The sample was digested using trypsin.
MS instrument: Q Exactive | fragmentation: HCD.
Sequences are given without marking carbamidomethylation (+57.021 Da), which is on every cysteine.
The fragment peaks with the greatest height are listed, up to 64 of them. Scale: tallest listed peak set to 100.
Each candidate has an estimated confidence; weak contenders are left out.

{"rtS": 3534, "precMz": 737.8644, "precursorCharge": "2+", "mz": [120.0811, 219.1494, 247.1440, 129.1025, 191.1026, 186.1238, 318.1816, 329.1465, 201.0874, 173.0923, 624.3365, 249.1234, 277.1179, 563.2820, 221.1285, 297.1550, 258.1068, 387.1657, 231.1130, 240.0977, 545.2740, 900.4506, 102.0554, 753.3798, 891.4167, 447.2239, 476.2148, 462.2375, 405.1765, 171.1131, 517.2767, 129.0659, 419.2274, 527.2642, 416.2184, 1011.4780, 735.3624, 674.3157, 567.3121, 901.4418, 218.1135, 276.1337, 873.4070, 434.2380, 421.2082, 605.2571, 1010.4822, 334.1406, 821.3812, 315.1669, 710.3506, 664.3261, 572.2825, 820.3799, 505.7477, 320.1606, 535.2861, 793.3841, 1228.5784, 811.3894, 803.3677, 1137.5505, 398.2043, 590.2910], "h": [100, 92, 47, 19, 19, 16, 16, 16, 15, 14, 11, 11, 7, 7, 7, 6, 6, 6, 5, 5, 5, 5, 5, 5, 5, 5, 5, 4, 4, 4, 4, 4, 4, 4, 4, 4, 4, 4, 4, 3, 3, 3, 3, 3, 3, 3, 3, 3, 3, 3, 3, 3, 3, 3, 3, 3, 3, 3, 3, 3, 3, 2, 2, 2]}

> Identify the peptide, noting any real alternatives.
FVAEQFEGKTFTA
Assignment confidence: confident, 99%
Alternative assignments: none found

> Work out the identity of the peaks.
Imm-E	102.0554
Imm-F	120.0811
int(VA)	171.1131
y2-H2O	173.0923
int(GK)	186.1238
y2	191.1026
int(AE)	201.0874
a2	219.1494
int(TF-CO)	221.1285
int(TF-H2O)	231.1130
int(EQ-H2O)	240.0977
b2	247.1440
int(TF)	249.1234
int(EQ)	258.1068
int(QF)	276.1337
int(FE)	277.1179
int(EGK-H2O)	297.1550
int(EGK)	315.1669
b3	318.1816
y3-H2O	320.1606
int(AEQ)	329.1465
int(FEG)	334.1406
int(EQF-H2O)	387.1657
int(EQF)	405.1765
a4	419.2274
y4-H2O	421.2082
int(GKTF)	434.2380
b4	447.2239
int(FEGK)	462.2375
int(AEQF)	476.2148
y9-H2O^2	505.7477
y5	567.3121
y6	624.3365
y12^2	664.3261
y7-H2O	735.3624
y7	753.3798
y8	900.4506
y9-H2O	1010.4822
y9-NH3	1011.4780
b10	1137.5505
y11	1228.5784

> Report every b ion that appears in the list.
b2, b3, b4 and b10.

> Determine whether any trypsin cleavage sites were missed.
Yes, 1; the enzyme did not cut after K9.